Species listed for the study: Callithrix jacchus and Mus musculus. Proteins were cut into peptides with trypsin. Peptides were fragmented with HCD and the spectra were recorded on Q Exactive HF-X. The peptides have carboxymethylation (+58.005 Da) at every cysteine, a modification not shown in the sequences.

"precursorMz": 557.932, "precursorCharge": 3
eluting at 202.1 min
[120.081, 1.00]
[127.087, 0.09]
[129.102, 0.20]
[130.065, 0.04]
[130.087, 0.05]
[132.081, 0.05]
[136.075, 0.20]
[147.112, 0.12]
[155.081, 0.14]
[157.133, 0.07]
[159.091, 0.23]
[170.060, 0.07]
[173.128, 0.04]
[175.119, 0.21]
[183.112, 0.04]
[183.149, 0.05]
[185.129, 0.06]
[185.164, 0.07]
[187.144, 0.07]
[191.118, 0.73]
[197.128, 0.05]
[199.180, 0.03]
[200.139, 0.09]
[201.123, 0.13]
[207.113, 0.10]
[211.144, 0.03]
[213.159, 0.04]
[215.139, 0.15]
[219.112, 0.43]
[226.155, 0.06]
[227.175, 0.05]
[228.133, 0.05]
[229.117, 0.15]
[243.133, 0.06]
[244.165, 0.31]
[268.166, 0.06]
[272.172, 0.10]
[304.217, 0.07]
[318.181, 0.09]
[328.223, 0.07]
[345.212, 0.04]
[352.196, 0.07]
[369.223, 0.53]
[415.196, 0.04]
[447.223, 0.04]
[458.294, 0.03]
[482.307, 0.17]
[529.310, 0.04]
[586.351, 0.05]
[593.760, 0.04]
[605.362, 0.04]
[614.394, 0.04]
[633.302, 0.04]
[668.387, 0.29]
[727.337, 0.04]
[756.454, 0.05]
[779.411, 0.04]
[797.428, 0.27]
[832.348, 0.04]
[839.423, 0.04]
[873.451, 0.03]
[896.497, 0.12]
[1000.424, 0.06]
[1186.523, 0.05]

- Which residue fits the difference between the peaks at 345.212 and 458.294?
  The residue mass of leucine or isoleucine (L/I) is 113.084, which matches the gap of 113.082.

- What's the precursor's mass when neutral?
  1670.774 Da = 3 × (m/z − 1.00728).

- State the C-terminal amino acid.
  Lysine, symbol K.

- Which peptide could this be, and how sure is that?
  AFGPLWCHEDITPK
Est. probability: 99%
Also possible: -

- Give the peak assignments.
  120.081 imm. F, 127.087 int GP-CO, 129.102 y1-H2O, 130.087 y1-NH3, 147.112 y1, 155.081 int GP, 159.091 imm. W, 183.149 int PL-CO, 187.144 int IT-CO, 191.118 a2, 197.128 int IT-H2O, 201.123 int DI-CO, 211.144 int PL, 215.139 int IT, 219.112 b2, 226.155 y2-H2O, 229.117 int DI, 244.165 y2, 268.166 int GPL, 345.212 y3, 458.294 y4, 593.760 y9++, 727.337 y12++, 839.423 y7, 1000.424 y8, 1186.523 y9

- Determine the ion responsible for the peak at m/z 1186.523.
  The peak at m/z 1186.523 is y9: the last 9 residues (WCHEDITPK), charge 1+.

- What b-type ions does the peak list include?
  b2.